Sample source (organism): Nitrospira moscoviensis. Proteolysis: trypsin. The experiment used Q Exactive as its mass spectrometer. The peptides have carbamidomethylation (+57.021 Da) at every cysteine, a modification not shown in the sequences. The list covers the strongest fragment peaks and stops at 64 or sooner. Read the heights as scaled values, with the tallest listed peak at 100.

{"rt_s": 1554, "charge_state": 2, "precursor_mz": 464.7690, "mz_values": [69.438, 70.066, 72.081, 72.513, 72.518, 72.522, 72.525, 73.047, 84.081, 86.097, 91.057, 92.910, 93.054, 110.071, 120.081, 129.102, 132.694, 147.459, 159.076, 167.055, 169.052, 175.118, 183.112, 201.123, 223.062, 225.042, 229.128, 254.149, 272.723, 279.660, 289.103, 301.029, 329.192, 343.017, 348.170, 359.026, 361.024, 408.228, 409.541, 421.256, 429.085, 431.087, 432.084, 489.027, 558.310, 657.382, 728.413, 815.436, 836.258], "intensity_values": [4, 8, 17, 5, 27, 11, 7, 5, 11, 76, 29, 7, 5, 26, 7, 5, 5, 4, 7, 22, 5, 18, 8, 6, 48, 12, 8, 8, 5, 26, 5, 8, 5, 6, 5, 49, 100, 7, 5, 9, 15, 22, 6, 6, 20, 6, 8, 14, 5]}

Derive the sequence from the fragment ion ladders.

The precursor ion at m/z 464.7690 carries charge 2+, so its neutral mass is 927.523 Da.

y series, C-terminal end first, starting from the mass of water plus a proton (19.018):
y1 175.118: +156.100 = R
y3 421.256: +246.138 = tentatively F + V, order unknown
y4 558.310: +137.054 = H
y5 657.382: +99.072 = V
y6 728.413: +71.031 = A
y7 815.436: +87.023 = S
From the last y ion to the whole peptide (MH+): 113.09 = L/I

Result: LSAVH[gap 246.138]R, incomplete where a mass is shown. Any L could be I.

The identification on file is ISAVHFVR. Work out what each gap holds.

246.138: FV, 246.137 by calculation
Calculated mass 927.529 Da; observed 927.523 Da.

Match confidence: almost certain
Fragment ions:
72.081 imm(V)
86.097 imm(L/I)
110.071 imm(H)
120.081 imm(F)
175.118 y1
183.112 b2-H2O
201.123 b2
254.149 b3-H2O
279.660 y4²⁺
329.192 y5²⁺
408.228 y7²⁺
421.256 y3
558.310 y4
657.382 y5
728.413 y6
815.436 y7